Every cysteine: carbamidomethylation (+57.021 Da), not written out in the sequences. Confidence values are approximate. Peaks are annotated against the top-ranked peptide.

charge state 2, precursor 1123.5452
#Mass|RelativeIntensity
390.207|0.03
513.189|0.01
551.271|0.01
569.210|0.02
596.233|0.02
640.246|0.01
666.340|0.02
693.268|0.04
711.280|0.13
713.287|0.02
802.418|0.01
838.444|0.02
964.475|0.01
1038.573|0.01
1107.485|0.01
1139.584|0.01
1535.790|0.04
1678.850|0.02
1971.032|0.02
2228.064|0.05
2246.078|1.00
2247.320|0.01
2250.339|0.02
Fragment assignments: 390.207 (y4) | 666.340 (y6) | 838.444 (y8) | 1038.573 (y10) | 1139.584 (y11) | 1535.790 (y15) | 569.210 (b5) | 640.246 (b6) | 711.280 (b7) | 1107.485 (b11) | 693.268 (b7-H2O) | 2246.078 (precursor)
Possible sequences:
- YSSACAAPADITSITAYLADGK (0.90)
PTMs: only the fixed ones | Molecular formula: C97H152N24O35S | Error: +8.3 ppm | Explained intensity: 87% | Bonds covered: 8 of 21

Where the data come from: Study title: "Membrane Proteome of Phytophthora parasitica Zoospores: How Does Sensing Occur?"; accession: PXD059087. Sample source (organism): Phytophthora nicotianae. Sample conditions: material: zoospore flagella membrane fraction; time: zoospore stage; medium: V8 liquid medium, then 2% water agar for 7 days, zoospores released in water; extract: membrane-enriched (Mem-PER), SDS-PAGE gel band in-gel tryptic digest. Digest: trypsin. Acquired on timsTOF Pro.